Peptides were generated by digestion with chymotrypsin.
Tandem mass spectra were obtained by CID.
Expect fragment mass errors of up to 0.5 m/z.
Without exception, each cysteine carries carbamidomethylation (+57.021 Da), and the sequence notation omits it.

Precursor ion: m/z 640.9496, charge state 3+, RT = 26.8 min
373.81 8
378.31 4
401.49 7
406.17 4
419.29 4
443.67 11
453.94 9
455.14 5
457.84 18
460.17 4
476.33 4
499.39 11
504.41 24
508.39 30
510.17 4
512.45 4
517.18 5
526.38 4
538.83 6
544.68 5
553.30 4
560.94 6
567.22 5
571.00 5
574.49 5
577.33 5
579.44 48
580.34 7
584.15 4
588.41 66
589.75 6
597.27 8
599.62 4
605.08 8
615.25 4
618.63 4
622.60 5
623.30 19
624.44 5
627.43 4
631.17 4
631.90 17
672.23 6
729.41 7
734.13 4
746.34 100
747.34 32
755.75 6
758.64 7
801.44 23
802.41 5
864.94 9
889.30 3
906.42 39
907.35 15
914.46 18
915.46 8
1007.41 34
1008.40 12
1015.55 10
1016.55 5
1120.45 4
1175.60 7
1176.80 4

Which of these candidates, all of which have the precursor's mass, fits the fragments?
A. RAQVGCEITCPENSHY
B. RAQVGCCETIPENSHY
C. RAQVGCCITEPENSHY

(A)
Matched b and y ions stand at 22 for A, 11 for B and 11 for C.

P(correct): 99%
Ions assigned: 406.17 [y3] | 746.34 [y6] | 373.81 [y6 2+] | 906.42 [y7] | 453.94 [y7 2+] | 1007.41 [y8] | 504.41 [y8 2+] | 1120.45 [y9] | 560.94 [y9 2+] | 512.45 [b5] | 801.44 [b7] | 914.46 [b8] | 457.84 [b8 2+] | 1015.55 [b9] | 508.39 [b9 2+] | 1175.60 [b10] | 588.41 [b10 2+] | 499.39 [b9-H2O 2+] | 579.44 [b10-H2O 2+] | 747.34 [y6 M+1] | 802.41 [b7 M+1] | 907.35 [y7 M+1] | 915.46 [b8 M+1] | 1008.40 [y8 M+1] | 1016.55 [b9 M+1] | 1176.80 [b10 M+1]